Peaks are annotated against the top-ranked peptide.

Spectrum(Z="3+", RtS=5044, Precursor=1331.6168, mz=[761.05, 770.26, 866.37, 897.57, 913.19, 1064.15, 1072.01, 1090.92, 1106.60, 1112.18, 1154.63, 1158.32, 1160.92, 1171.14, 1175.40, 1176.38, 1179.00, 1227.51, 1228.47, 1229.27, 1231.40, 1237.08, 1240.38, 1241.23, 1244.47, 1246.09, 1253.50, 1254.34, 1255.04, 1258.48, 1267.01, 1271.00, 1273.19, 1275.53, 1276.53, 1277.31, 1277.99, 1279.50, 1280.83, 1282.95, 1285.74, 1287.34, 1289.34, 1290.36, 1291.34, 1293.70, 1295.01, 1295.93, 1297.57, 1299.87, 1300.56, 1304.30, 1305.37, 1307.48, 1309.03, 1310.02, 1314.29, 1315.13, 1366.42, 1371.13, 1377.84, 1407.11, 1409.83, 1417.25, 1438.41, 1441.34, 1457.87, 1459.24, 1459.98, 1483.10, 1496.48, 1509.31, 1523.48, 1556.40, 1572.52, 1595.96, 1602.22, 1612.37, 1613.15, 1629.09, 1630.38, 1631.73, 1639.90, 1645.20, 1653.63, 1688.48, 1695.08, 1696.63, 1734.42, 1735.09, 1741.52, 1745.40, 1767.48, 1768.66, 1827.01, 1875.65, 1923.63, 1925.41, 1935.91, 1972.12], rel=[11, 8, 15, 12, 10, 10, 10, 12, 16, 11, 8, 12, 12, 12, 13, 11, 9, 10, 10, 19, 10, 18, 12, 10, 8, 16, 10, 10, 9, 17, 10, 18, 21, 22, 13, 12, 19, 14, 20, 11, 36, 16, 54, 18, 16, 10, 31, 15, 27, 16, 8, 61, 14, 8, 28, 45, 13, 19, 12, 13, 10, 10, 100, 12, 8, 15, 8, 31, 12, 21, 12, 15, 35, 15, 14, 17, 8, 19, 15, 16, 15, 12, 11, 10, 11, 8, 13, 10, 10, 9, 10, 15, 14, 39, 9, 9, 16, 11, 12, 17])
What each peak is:
1289.34,y13
1366.42,y26++
1409.83,y27++
1459.24,y28++
1630.38,y31++
1695.08,y32++
1745.40,y33++
1171.14,b22++
1295.01,b24++
1827.01,y18 or y34++
1290.36,y13 13C
Proposed peptide: GILGYTEDQVVSCDFNSNSHSSTFDAGAGIALNDNFVK, probability 80%
Measured neutral mass: 3991.829 Da

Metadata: Digested with trypsin. Fragmentation mode: CID. Fragment m/z values are accurate only to about 0.5.